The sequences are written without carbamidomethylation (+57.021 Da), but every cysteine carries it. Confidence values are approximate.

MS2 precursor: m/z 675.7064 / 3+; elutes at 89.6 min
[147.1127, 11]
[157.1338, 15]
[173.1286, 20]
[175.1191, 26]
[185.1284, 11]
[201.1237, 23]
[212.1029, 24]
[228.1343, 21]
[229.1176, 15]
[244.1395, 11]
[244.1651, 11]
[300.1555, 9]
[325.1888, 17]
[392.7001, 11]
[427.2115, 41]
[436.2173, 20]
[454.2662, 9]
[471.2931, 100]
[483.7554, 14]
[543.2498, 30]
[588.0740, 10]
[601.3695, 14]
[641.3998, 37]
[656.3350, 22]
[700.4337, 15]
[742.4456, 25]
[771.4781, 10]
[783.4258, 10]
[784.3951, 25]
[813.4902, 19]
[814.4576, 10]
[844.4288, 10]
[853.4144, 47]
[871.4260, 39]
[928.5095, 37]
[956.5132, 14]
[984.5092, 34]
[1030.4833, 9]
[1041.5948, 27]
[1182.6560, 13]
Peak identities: 147.1127 [y1], 173.1286 [int(SI-CO)], 201.1237 [int(SI)], 212.1029 [int(PN)], 228.1343 [int(NL)], 229.1176 [int(DI)], 244.1395 [b2], 300.1555 [int(LDA)], 325.1888 [int(LPN)], 392.7001 [b7^2], 427.2115 [b8-H2O^2], 436.2173 [b8^2], 454.2662 [y4-NH3], 471.2931 [y4], 483.7554 [b9-H2O^2], 543.2498 [b5], 641.3998 [y6], 656.3350 [b6], 742.4456 [y7], 784.3951 [b7], 813.4902 [y8], 853.4144 [b8-H2O], 871.4260 [b8], 928.5095 [y9], 956.5132 [a9], 984.5092 [b9], 1041.5948 [y10]
Putative IDs:
#1 SRPSDIQSILDATGLPNLK, near certain, 99%
Modifications: none
Molecular formula: C87H149N25O30
Theoretical neutral mass: 2024.0902 Da
Precursor mass error: +3.5 ppm
Explained intensity: 81%
Protein: WGR domain protein (MXAN_2891, Q1D8C1)
Protein positions: 330-348
Species: Myxococcus xanthus

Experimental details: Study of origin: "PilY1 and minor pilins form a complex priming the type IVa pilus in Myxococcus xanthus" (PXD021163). Organism of origin: Myxococcus xanthus DK 1622. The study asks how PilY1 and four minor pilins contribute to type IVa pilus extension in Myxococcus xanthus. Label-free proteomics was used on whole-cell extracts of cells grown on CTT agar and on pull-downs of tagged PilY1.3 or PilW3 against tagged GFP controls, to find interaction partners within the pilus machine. Sample details: strain: DK1622 derivative. Enzyme: trypsin. The data come from Q Exactive.